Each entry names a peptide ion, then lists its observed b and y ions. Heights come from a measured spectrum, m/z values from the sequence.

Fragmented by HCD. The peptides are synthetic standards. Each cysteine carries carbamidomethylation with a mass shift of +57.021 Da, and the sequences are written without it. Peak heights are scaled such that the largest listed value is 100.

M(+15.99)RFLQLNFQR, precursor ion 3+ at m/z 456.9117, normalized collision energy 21
175.119 / 4.00 <y1>
225.627 / 4.00 <y3++>
282.648 / 8.00 <y4++>
303.178 / 9.00 <y2>
339.190 / 6.00 <y5++>
346.681 / 38.99 <b5++>
403.219 / 9.00 <y6++>
450.246 / 33.01 <y3>
460.245 / 5.00 <b7++>
533.779 / 2.00 <b8++>
564.296 / 100.00 <b4>
677.373 / 39.99 <y5>
692.355 / 49.00 <b5>
805.439 / 11.00 <b6>
919.482 / 2.00 <b7>

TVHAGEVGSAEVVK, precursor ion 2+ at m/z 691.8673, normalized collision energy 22
147.113 / 3.78 <y1>
246.181 / 3.78 <y2>
338.182 / 18.87 <b3>
345.250 / 1.89 <y3>
409.219 / 15.10 <b4>
466.241 / 1.89 <b5>
569.280 / 3.78 <b12++>
591.809 / 100.00 <y12++>
595.283 / 5.66 <b6>
689.383 / 9.44 <y7>
694.352 / 7.55 <b7>
788.451 / 5.66 <y8>
917.494 / 3.78 <y9>
974.515 / 18.87 <y10>
1038.485 / 1.89 <b11>
1045.552 / 18.87 <y11>
1137.553 / 3.78 <b12>
1182.611 / 1.89 <y12>
1236.622 / 3.78 <b13>

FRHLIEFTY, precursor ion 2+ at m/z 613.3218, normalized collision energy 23
182.081 / 17.00 <y1>
283.129 / 45.00 <y2>
304.177 / 5.00 <b2>
334.206 / 2.00 <b5++>
398.727 / 17.00 <b6++>
430.197 / 12.00 <y3>
441.236 / 3.00 <b3>
472.261 / 49.00 <b7++>
522.785 / 100.00 <b8++>
554.320 / 14.00 <b4>
559.240 / 10.00 <y4>
667.404 / 41.99 <b5>
672.324 / 4.00 <y5>
796.446 / 35.01 <b6>
922.467 / 4.00 <y7>
943.515 / 43.99 <b7>
1044.562 / 13.00 <b8>

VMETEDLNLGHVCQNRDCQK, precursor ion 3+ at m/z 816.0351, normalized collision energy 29
147.113 / 4.00 <y1>
231.116 / 33.01 <b2>
360.159 / 12.00 <b3>
435.202 / 6.00 <y3>
461.206 / 3.00 <b4>
554.735 / 4.00 <y8++>
604.269 / 3.00 <y9++>
672.798 / 5.00 <y10++>
701.309 / 18.01 <y11++>
757.851 / 12.00 <y12++>
814.873 / 24.00 <y13++>
820.373 / 3.00 <y6>
871.415 / 30.00 <y14++>
928.928 / 35.01 <y15++>
993.449 / 36.01 <y16++>
1043.973 / 72.02 <y17++>
1108.495 / 100.00 <y18++>
1174.015 / 23.00 <y19++>
1207.531 / 6.00 <y9>
1344.590 / 3.00 <y10>
1401.611 / 6.00 <y11>

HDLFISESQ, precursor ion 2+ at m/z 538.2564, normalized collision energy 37
147.076 / 100.00 <y1>
234.108 / 68.02 <y2>
253.093 / 66.02 <b2>
366.177 / 62.01 <b3>
450.183 / 2.00 <y4>
513.246 / 81.01 <b4>
626.330 / 30.00 <b5>
713.362 / 9.00 <b6>
842.404 / 5.00 <b7>
929.436 / 2.00 <b8>

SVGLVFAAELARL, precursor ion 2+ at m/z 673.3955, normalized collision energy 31
132.102 / 3.00 <y1>
187.108 / 21.00 <b2>
244.129 / 34.01 <b3>
288.203 / 5.00 <y2>
357.213 / 27.00 <b4>
359.240 / 7.00 <y3>
445.758 / 1.00 <y8++>
456.282 / 8.00 <b5>
472.324 / 9.00 <y4>
601.367 / 16.00 <y5>
603.350 / 2.00 <b6>
672.404 / 31.01 <y6>
743.441 / 48.00 <y7>
874.467 / 2.00 <b9>
890.509 / 100.00 <y8>
989.578 / 37.01 <y9>
1102.662 / 2.00 <y10>
1159.683 / 21.00 <y11>